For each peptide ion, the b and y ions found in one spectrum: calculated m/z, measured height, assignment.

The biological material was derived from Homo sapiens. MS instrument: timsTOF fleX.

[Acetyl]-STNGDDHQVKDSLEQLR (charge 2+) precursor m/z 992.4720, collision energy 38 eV
745.420;100 y6
860.447;20 y7
996.402;37 b9
1087.611;65 y9
1215.669;14 y10

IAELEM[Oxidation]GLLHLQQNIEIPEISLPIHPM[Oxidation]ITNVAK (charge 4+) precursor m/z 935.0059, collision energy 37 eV
556.298;38 b5
618.842;47 y11++
675.384;35 y12++
682.866;30 b12++
703.333;28 b6
718.900;44 y13++
746.895;37 b13++
760.355;25 b7
775.442;31 y14++
803.917;11 b14++
839.963;34 y15++
860.459;27 b15++
873.439;6 b8
888.490;100 y16++
889.481;45 y8
924.980;80 b16++
945.032;44 y17++
981.522;41 b17++
986.523;14 b9
1009.553;28 y18++
1026.540;38 y9
1066.095;43 y19++
1123.117;26 y20++
1236.666;11 b11
1236.677;27 y11
1436.793;25 y13

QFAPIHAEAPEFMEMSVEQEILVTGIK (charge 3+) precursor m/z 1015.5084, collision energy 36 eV
260.197;16 y2
418.266;15 y4
500.806;8 y9++
517.334;36 y5
557.308;20 b5
596.293;29 b11++
614.861;25 y11++
630.419;32 y6
658.377;21 y12++
669.828;22 b12++
694.367;15 b6
723.897;35 y13++
735.348;11 b13++
743.503;25 y7
788.419;23 y14++
799.869;100 b14++
865.389;22 b15++
872.545;20 y8
894.447;11 b8
908.905;31 b16++
958.440;34 b17++
965.484;14 b9
1000.604;42 y9
1022.961;19 b18++
1040.521;11 y18++
1076.039;23 y19++
1086.990;15 b19++
1129.646;35 y10
1151.511;14 b20++
1176.079;18 y21++
1191.579;10 b11
1208.053;16 b21++
1228.715;21 y11
1264.595;26 b22++
1314.130;23 b23++
1315.747;17 y12
1338.648;3 b12
1364.653;18 b24++
1446.787;10 y13
1449.706;15 b26++
1575.830;16 y14

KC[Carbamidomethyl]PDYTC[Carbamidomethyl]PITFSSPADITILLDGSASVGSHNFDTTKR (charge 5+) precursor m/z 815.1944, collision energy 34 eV
289.133;36 b2
404.262;42 y3
501.213;52 b4
505.309;36 y4
553.273;49 y9++
568.249;80 b9++
581.784;17 y10++
618.773;50 b10++
631.318;31 y11++
664.276;8 b5
674.834;48 y12++
710.352;28 y13++
735.823;76 b12++
765.324;62 b6
767.405;44 y6
779.339;75 b13++
782.379;51 y15++
839.893;54 y16++
881.448;37 y7
896.435;80 y17++
920.898;19 b16++
925.354;100 b7
952.977;55 y18++
1009.519;47 y19++
1027.964;34 b18++
1060.043;43 y20++
1116.585;22 y21++
1135.491;38 b9
1162.560;42 y10
1236.539;37 b10
1258.143;41 y24++
1418.709;42 y27++

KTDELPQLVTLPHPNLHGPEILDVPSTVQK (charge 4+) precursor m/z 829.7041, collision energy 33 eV
437.237;47 y8++
512.787;56 b9++
562.320;36 y5
563.311;47 b10++
587.304;41 b5
659.372;38 y6
663.369;48 y12++
684.356;39 b6
691.880;76 y13++
758.441;8 y7
812.415;25 b7
873.468;96 y8
922.499;8 y17++
925.499;37 b8
967.528;46 b17++
986.552;23 y9
996.039;66 b18++
1039.555;100 y19++
1125.615;40 b10
1146.621;48 y21++
1196.155;45 y22++
1238.699;41 b11
1365.253;28 y25++

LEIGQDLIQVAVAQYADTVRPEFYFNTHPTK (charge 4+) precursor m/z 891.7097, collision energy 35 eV
356.218;28 b3
482.272;42 y4
504.251;78 y8++
541.298;34 b5
577.785;72 y9++
642.306;12 y10++
656.325;45 b6
690.833;30 y11++
697.363;23 y6
768.883;31 y12++
769.409;60 b7
844.431;14 y7
868.941;33 y14++
882.493;59 b8
926.455;83 y15++
961.973;100 y16++
1010.552;54 b9
1043.505;85 y17++
1107.534;71 y18++
1109.620;67 b10
1143.053;50 y19++
1154.563;7 y9
1180.657;50 b11
1192.587;30 y20++
1228.106;28 y21++
1277.640;21 y22++
1279.168;40 b23++
1279.726;17 b12
1341.669;34 y23++
1360.700;31 b24++
1380.658;6 y11
1478.821;12 b14

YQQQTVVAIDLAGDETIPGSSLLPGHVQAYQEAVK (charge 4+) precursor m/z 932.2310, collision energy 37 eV
420.188;65 b3
548.246;29 b4
574.320;56 y5
649.294;56 b5
663.844;64 y12++
720.386;79 y13++
737.383;25 y6
748.362;57 b6
808.420;34 y7
820.444;69 y15++
847.431;43 b7
863.960;43 y16++
892.471;19 y17++
918.468;58 b8
940.997;100 y18++
997.539;27 y19++
1031.552;43 b9
1048.063;45 y20++
1112.584;61 y21++
1146.579;28 b10
1170.098;71 y22++
1198.608;56 y23++
1234.127;29 y24++
1259.663;27 b11
1326.680;40 y12
1330.700;7 b12
1348.182;31 y26++
1395.719;7 b27++
1404.724;26 y27++

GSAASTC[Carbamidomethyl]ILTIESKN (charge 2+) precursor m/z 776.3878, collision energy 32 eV
348.188;21 y3
374.167;100 b5
475.215;43 b6
477.230;50 y4
590.314;43 y5
635.245;53 b7
691.362;74 y6
748.329;66 b8
804.446;40 y7
861.413;48 b9
917.530;11 y8
1075.545;9 b11
1077.561;42 y9
1178.609;44 y10
1204.588;16 b12
1265.641;8 y11
1336.678;8 y12
1419.715;35 b14

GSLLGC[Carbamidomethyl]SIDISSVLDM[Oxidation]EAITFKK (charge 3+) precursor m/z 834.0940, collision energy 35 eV
258.145;96 b3
371.229;37 b4
422.276;30 y3
428.250;86 b5
523.324;61 y4
588.281;54 b6
707.445;13 y6
742.887;53 y13++
799.429;67 y14++
856.942;91 y15++
903.424;50 b9
913.484;70 y16++
957.000;59 y17++
1037.016;60 y18++
1065.526;100 y19++
1122.068;91 y20++